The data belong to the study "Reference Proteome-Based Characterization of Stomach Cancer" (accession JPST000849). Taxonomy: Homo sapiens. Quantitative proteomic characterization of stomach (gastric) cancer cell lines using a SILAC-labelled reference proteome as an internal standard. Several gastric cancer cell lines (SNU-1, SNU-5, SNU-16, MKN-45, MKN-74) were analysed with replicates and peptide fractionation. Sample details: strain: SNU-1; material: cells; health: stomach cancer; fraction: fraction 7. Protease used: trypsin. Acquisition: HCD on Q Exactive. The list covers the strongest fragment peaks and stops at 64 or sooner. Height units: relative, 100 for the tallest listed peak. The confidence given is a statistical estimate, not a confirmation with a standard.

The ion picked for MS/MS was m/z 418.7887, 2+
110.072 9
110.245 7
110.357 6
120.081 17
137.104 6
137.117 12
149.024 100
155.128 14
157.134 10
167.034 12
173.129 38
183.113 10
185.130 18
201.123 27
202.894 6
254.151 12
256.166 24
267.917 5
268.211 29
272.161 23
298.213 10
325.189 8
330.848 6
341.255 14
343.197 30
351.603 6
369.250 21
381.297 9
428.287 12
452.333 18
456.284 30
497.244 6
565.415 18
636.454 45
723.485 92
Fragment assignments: y1 at 155.128, y2 at 268.211, y3 at 381.297, y4 at 452.333, y5 at 565.415, y6 at 636.454, y7 at 723.485, b2 at 201.123, b3 at 272.161, b5 at 456.284, y1-18 at 137.117, b2-18 at 183.113, b3-18 at 254.151, a2 at 173.129, a5 at 428.287, int AL-28 at 157.134, int AL at 185.130, int ALA at 256.166, int LAL at 298.213, int SALA at 343.197, int ALAL at 369.250
Peptide: ISALALLK(+8.01) (prob. 0.99)
Modifications: a heavy SILAC label on K8 | Molecular formula: C33[13C]6H73N7[15N]2O10 | Monoisotopic mass: 835.5622 Da | Matched intensity: 71% | Bond coverage: 7 of 7 | Species: Homo sapiens | Residues the ladder does not order: none